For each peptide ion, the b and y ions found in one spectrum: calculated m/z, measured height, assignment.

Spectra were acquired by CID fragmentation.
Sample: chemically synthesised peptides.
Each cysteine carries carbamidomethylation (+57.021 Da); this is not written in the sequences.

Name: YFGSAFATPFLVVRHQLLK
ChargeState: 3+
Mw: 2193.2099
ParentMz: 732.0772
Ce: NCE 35
mz: [942.436, 835.001, 870.520, 761.467, 914.036, 311.139, 1016.081, 673.298, 526.230, 675.424, 368.160, 455.193]
ab: [100, 31, 16, 10, 10, 6, 6, 4, 2, 2, 1, 1]
label: ["b_9", "y_14^2", "y_15^2", "y_13^2", "y_16^2", "b_2", "y_18^2", "b_6", "b_5", "y_11^2", "b_3", "b_4"]

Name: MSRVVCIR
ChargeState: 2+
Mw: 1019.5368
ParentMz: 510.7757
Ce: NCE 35
mz: [646.370, 547.302, 846.432, 573.318, 175.119, 448.234, 733.348, 375.181, 401.739, 288.203, 474.249, 445.255, 367.178, 219.080, 274.155, 423.720, 237.628, 323.689]
ab: [100, 65, 56, 39, 38, 35, 35, 34, 17, 11, 11, 10, 8, 7, 3, 3, 1, 1]
label: ["y_5", "y_4", "b_7", "b_5", "y_1", "y_3", "b_6", "b_3", "y_6^2", "y_2", "b_4", "y_7^2", "b_6^2", "b_2", "y_4^2", "b_7^2", "b_4^2", "y_5^2"]

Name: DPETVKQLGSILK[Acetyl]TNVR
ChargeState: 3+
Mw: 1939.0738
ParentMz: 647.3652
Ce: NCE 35
mz: [726.409, 659.383, 489.278, 772.468, 635.878, 883.488, 584.814, 776.933, 386.737, 388.230, 641.356, 528.272, 443.177, 542.246, 749.459, 833.954, 799.983, 571.848, 885.552, 1055.537, 1168.621, 484.756, 274.187, 486.795, 864.504, 911.483, 699.925, 968.505, 342.130, 670.341, 330.195, 515.306, 798.399, 456.245, 972.584, 1281.705, 913.031, 1029.605, 245.143, 335.674]
ab: [100, 79, 74, 73, 70, 47, 34, 29, 28, 28, 28, 16, 14, 14, 13, 12, 11, 10, 10, 10, 10, 9, 8, 8, 8, 8, 7, 7, 6, 6, 5, 5, 5, 4, 4, 4, 3, 3, 2, 2]
label: ["b_13^2", "y_5", "y_4", "y_6", "y_11^2", "b_16^2", "b_11^2", "b_14^2", "y_6^2", "y_3", "b_12^2", "b_10^2", "b_4", "b_5", "y_13^2", "b_15^2", "y_14^2", "y_10^2", "y_7", "b_10", "b_11", "b_9^2", "y_2", "y_8^2", "y_15^2", "b_8", "y_12^2", "b_9", "b_3", "b_6", "y_5^2", "y_9^2", "b_7", "b_8^2", "y_8", "b_12", "y_16^2", "y_9", "y_4^2", "b_6^2"]

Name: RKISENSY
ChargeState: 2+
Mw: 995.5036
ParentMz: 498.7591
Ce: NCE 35
mz: [408.222, 728.405, 269.113, 614.362, 398.287, 182.081, 485.319, 364.706, 815.437, 383.156, 599.231, 712.315, 285.203, 307.685, 420.709, 512.199, 840.410]
ab: [100, 74, 69, 64, 54, 38, 36, 28, 23, 18, 18, 18, 15, 8, 5, 5, 3]
label: ["b_7^2", "b_6", "y_2", "b_5", "b_3", "y_1", "b_4", "b_6^2", "b_7", "y_3", "y_5", "y_6", "b_2", "b_5^2", "y_7^2", "y_4", "y_7"]

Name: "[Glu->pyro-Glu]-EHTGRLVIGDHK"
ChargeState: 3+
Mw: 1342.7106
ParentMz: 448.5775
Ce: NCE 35
mz: [388.214, 530.780, 284.172, 569.304, 338.680, 775.421, 249.098, 548.317, 350.146, 599.310, 676.353, 497.793, 285.156, 456.220, 282.138, 473.267, 147.113, 563.268, 668.373, 1060.553, 888.505, 204.087, 334.690, 469.283, 391.232, 399.199, 407.167]
ab: [100, 86, 63, 57, 48, 39, 37, 34, 32, 29, 27, 24, 17, 14, 10, 7, 6, 6, 6, 5, 4, 2, 2, 2, 1, 1, 1]
label: ["b_7^2", "b_10^2", "y_2", "y_5", "b_6^2", "b_7", "b_2", "y_10^2", "b_3", "b_11^2", "b_6", "y_9^2", "y_5^2", "y_4", "b_5^2", "b_9^2", "y_1", "b_5", "y_6", "b_10", "b_8", "b_4^2", "y_6^2", "y_8^2", "y_7^2", "y_3", "b_4"]

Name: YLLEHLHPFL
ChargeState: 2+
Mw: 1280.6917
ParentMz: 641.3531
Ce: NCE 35
mz: [906.483, 376.223, 575.806, 503.279, 1005.552, 769.424, 763.425, 892.468, 277.155, 279.170, 626.366, 502.272, 656.340, 513.282, 559.821, 519.281, 390.239, 382.216, 453.745, 1003.536, 446.737]
ab: [100, 57, 54, 23, 21, 15, 14, 14, 11, 9, 9, 8, 8, 7, 6, 5, 4, 3, 3, 2, 1]
label: ["b_7", "y_3", "b_9^2", "y_8^2", "y_8", "b_6", "y_6", "y_7", "b_2", "y_2", "y_5", "b_8^2", "b_5", "y_4", "y_9^2", "b_4", "b_3", "y_6^2", "b_7^2", "b_8", "y_7^2"]

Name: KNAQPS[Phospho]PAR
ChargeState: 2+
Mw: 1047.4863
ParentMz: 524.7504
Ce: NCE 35
mz: [607.260, 343.209, 442.241, 510.207, 920.399, 175.119, 806.356, 874.382, 460.703, 243.145, 314.182, 706.292, 402.176, 353.650, 403.681, 437.695, 803.345, 246.156, 735.319, 255.607, 368.163, 539.294]
ab: [100, 86, 39, 38, 35, 22, 18, 18, 12, 11, 10, 10, 8, 6, 5, 5, 4, 3, 3, 2, 2, 2]
label: ["y_5", "y_3", "b_4", "y_4", "y_8", "y_1", "y_7", "b_8", "y_8^2", "b_2", "b_3", "b_6", "b_7^2", "b_6^2", "y_7^2", "b_8^2", "b_7", "y_2", "y_6", "y_4^2", "y_6^2", "b_5"]

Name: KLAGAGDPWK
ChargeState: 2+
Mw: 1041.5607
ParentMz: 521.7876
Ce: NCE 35
mz: [613.330, 430.245, 801.389, 914.473, 896.462, 730.352, 602.293, 242.186, 313.223, 333.192, 441.282, 673.330, 498.303]
ab: [100, 94, 28, 23, 9, 7, 3, 2, 2, 2, 2, 2, 1]
label: ["b_7", "y_3", "y_8", "y_9", "b_9", "y_7", "y_5", "b_2", "b_3", "y_2", "b_5", "y_6", "b_6"]

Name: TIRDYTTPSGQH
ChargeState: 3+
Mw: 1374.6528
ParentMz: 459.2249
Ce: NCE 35
mz: [263.124, 525.242, 426.217, 851.426, 313.648, 428.189, 750.378, 375.693, 626.289, 581.268, 156.077, 341.157, 518.259, 445.704, 649.330]
ab: [100, 81, 33, 31, 17, 10, 8, 6, 6, 5, 3, 3, 3, 2, 2]
label: ["y_5^2", "y_5", "b_7^2", "b_7", "y_6^2", "y_4", "b_6", "b_6^2", "y_6", "y_10^2", "y_1", "y_3", "b_9^2", "y_8^2", "b_5"]

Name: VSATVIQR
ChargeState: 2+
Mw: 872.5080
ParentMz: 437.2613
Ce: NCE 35
mz: [416.262, 687.415, 616.378, 515.330, 187.108, 359.193, 458.261, 774.447, 175.119, 303.178, 344.211, 699.404, 571.345, 387.727, 258.145, 308.692]
ab: [100, 94, 43, 42, 31, 26, 26, 23, 22, 18, 15, 13, 8, 7, 5, 2]
label: ["y_3", "y_6", "y_5", "y_4", "b_2", "b_4", "b_5", "y_7", "y_1", "y_2", "y_6^2", "b_7", "b_6", "y_7^2", "b_3", "y_5^2"]

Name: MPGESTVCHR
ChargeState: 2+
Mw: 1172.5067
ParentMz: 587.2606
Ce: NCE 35
mz: [521.740, 759.357, 473.214, 945.421, 472.209, 415.165, 571.277, 672.325, 1042.474, 999.402, 312.178, 888.399, 380.182, 502.197, 702.313, 175.119, 229.101, 286.122, 444.703, 862.343]
ab: [100, 37, 30, 24, 19, 13, 13, 13, 13, 7, 5, 5, 4, 3, 3, 2, 2, 2, 2, 1]
label: ["y_9^2", "y_6", "y_8^2", "y_8", "y_3", "b_4", "y_4", "y_5", "y_9", "b_9", "y_2", "y_7", "y_6^2", "b_5", "b_7", "y_1", "b_2", "b_3", "y_7^2", "b_8"]

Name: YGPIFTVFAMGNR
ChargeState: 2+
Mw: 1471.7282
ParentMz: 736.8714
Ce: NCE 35
mz: [548.261, 626.829, 695.329, 1042.514, 895.445, 925.482, 477.224, 794.398, 578.297, 679.345, 778.413, 996.519, 431.229, 655.340, 346.183, 1127.559, 318.145, 289.162, 521.761, 1155.598, 1184.581, 1252.651, 1298.624, 1309.672, 397.703, 448.226]
ab: [100, 78, 64, 60, 59, 46, 36, 30, 27, 15, 15, 15, 12, 12, 11, 9, 4, 2, 2, 2, 2, 2, 2, 2, 1, 1]
label: ["y_5", "y_11^2", "y_6", "y_9", "y_8", "b_8", "y_4", "y_7", "b_5", "b_6", "b_7", "b_9", "b_4", "y_12^2", "y_3", "b_10", "b_3", "y_2", "y_9^2", "y_10", "b_11", "y_11", "b_12", "y_12", "y_7^2", "y_8^2"]

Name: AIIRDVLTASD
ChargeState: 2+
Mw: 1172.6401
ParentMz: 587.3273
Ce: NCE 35
mz: [520.809, 781.493, 953.578, 882.541, 393.162, 221.077, 506.246, 569.341, 668.409, 477.293, 292.114, 454.314, 441.774, 495.267, 989.526, 551.809, 720.341, 876.442, 185.128, 1040.610, 438.725]
ab: [100, 81, 72, 57, 35, 33, 32, 30, 23, 17, 16, 16, 6, 5, 5, 3, 3, 3, 2, 2, 1]
label: ["b_10^2", "b_7", "b_9", "b_8", "y_4", "y_2", "y_5", "b_5", "b_6", "b_9^2", "y_3", "b_4", "b_8^2", "y_9^2", "y_9", "y_10^2", "y_7", "y_8", "b_2", "b_10", "y_8^2"]